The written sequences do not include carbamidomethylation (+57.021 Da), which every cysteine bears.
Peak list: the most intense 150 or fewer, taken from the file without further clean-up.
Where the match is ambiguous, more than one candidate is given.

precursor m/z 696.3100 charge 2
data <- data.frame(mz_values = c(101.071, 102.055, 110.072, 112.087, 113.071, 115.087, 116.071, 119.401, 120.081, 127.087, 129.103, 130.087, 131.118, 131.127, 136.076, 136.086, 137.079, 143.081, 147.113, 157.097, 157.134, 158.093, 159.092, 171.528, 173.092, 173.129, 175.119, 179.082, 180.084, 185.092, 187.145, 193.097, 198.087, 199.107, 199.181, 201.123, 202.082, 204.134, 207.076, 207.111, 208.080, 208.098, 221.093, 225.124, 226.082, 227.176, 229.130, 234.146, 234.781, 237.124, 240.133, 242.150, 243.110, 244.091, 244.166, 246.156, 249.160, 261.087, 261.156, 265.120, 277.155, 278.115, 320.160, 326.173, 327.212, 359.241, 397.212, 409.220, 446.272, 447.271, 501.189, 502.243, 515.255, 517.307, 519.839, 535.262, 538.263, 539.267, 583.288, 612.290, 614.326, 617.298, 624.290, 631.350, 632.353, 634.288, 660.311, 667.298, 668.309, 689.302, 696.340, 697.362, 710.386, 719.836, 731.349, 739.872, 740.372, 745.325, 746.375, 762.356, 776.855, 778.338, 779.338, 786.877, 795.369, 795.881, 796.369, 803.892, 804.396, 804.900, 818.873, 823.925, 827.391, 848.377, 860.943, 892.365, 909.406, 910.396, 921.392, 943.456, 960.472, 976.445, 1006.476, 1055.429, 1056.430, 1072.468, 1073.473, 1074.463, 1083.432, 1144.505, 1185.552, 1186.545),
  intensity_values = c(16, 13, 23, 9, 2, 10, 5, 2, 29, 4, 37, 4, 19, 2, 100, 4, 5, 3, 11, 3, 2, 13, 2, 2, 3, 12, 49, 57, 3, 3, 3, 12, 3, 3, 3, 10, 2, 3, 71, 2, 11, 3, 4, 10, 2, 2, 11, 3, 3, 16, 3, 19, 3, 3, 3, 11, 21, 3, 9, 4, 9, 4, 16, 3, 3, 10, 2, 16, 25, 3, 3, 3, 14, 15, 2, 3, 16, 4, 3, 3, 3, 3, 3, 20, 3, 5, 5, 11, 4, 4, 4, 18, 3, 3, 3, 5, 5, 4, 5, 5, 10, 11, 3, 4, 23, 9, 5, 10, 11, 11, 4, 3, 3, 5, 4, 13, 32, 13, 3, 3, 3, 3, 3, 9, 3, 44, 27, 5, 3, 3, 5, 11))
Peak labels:
| m/z | ion |
|---|---|
| 101.071 | imm(Q) |
| 102.055 | imm(E) |
| 112.087 | imm(R-NH3) |
| 136.076 | imm(Y) |
| 137.079 | imm(Y) iso1 |
| 158.093 | y1-NH3 |
| 175.119 | y1 |
| 179.082 | a1 |
| 180.084 | a1 iso1 |
| 207.076 | b1 |
| 208.080 | b1 iso1 |
| 229.130 | y2-NH3 |
| 243.110 | internal-NQ |
| 246.156 | y2 |
| 249.160 | internal-IY-CO |
| 277.155 | internal-IY |
| 278.115 | internal-YN |
| 320.160 | b2 |
| 409.220 | y3 |
| 538.263 | y4 |
| 539.267 | y4 iso1 |
| 667.298 | y5 |
| 778.338 | y6-NH3 |
| 779.338 | y6-NH3 iso1 |
| 795.369 | y6 |
| 796.369 | y6 iso1 |
| 909.406 | y7 |
| 1072.468 | y8 |
| 1073.473 | y8 iso1 |
| 1185.552 | y9 |
Best candidate: (carb)-YIYNQEEYAR, 90%
Modifications: carbamylation on the N-terminus
Chemical formula: C62H86N16O21
Backbone bonds with an ion: 9 of 9
Source protein: HLA class II histocompatibility antigen, DR beta 4 chain (HLA-DRB4, P13762)
Taxon: Homo sapiens
Precursor neutral mass: 1390.605 Da

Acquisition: Source species: Homo sapiens. The sample was digested using trypsin. Fragmentation was done with HCD.